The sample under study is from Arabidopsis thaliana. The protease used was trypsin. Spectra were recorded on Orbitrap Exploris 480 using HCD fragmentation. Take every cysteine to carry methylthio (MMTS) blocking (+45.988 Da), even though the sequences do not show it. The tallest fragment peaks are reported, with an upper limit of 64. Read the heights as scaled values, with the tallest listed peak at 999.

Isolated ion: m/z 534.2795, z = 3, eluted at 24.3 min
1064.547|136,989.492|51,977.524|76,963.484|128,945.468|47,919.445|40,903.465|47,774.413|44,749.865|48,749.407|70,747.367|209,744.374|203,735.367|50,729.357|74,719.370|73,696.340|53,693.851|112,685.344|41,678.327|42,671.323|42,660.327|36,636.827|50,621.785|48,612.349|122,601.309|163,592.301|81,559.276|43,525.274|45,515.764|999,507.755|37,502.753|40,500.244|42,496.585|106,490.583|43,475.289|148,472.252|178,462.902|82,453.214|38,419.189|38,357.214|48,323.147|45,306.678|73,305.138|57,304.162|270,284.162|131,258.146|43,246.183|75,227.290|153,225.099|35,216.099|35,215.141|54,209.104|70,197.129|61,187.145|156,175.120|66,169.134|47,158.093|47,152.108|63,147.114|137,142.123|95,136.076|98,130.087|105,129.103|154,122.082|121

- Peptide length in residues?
  Its length is 14 residues.

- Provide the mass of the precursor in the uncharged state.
  1599.817 Da, found by subtracting 1.00728 from the m/z and multiplying the difference by 3.

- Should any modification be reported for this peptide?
  None.

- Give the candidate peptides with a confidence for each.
  LTNAHSVEHHTQVK (firm)

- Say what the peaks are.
  y13++ 744.374 | y10++ 601.309 | a2+ 187.145 | y1-H2O+ 129.103 | y4+ 475.289 | y1+ 147.114 | y9+ 1064.547 | y5+ 612.349 | y12++ 693.851 | y13+++ 496.585 | y1-NH3+ 130.087 | y12+++ 462.902 | y10-H2O++ 592.301 | y8+ 977.524 | y2+ 246.183 | y5++ 306.678 | y6+ 749.407 | b2-H2O+ 197.129 | b2+ 215.141 | b9+ 989.492 | y13-H2O++ 735.367 | y11++ 636.827 | y3-NH3+ 357.214 | internal NAH 323.147 | b12++ 678.327 | y12-NH3++ 685.344 | internal HSVE 453.214